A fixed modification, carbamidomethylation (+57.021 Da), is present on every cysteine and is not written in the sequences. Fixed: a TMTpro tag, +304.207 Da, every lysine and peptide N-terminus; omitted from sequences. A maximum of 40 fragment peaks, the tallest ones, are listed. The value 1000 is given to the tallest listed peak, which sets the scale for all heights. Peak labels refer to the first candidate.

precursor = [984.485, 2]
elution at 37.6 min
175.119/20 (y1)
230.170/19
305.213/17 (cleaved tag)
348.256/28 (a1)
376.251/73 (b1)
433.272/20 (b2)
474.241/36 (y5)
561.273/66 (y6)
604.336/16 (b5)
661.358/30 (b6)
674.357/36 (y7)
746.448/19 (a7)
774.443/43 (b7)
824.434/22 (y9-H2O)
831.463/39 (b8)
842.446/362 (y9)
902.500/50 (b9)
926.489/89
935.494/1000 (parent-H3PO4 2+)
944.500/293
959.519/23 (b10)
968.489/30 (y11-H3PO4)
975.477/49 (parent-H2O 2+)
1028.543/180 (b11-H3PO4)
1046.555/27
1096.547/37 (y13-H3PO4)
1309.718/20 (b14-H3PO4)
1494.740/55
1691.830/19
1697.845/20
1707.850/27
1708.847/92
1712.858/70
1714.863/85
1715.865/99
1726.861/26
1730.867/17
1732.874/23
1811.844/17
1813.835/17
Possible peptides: {"AGGGGGLGAGS[Phospho]PALSGGQGR": 0.99}
PTMs: phosphorylation on S11
Elemental formula: C71[13C]7H132N25[15N]2O30P
Theoretical neutral mass: 1966.9547 Da
Bonds covered: 13 of 19
From protein: Ras-related protein Rab-12 (RAB12, Q6IQ22)
Protein's organism: Homo sapiens
Observed mass: 1966.955 Da

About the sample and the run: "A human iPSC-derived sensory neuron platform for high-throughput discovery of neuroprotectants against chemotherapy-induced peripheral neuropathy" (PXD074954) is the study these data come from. Biological source: Homo sapiens. Experimental condition: run type: fraction series; extract: Fe-NTA phosphopeptide enrichment; fraction: 14. Protease for the digest: trypsin. These are HCD spectra acquired on Orbitrap Ascend.